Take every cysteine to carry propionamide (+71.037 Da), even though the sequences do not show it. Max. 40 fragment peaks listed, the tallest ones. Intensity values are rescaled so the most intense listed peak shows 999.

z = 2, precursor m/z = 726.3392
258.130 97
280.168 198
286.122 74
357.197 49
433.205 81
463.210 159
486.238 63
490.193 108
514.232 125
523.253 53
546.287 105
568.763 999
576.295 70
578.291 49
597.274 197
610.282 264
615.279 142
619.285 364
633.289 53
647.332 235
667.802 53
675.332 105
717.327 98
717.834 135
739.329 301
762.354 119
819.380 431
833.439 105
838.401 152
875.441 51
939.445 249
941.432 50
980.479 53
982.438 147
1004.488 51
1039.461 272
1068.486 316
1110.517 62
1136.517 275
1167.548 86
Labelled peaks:
463.210: y3
490.193: int(PGYGD)
568.763: y10(2+)
576.295: y4
610.282: y11-H2O(2+)
615.279: b6-H2O
619.285: y11(2+)
633.289: b6
647.332: y5
667.802: y12-H2O(2+)
717.327: precursor-H2O(2+)
717.834: precursor-H2O(2+)+i
762.354: y6
819.380: y7
982.438: y8
1039.461: y9
1136.517: y10
Top candidate: VDTPGYGDAINCR
P(correct): 0.99
Elemental formula: C60H94N18O22S | Calculated monoisotopic mass: 1450.6511 Da | Precursor mass error: +8.8 ppm | Share of listed intensity explained: 59% | Protein: Septin-2 (SEPTIN2, Q15019) | Residues: 100-112 | Stretches of unproven order: V1-D2, N11-R13

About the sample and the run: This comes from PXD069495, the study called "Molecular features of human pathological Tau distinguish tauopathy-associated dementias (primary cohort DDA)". Sample source (organism): Homo sapiens. Conditions of this sample: material: cerebral cortex; clinical group: chronic traumatic encephalopathy; extract: sarkosyl-insoluble fraction. Peptides were generated by digestion with trypsin. Data acquired on timsTOF Pro.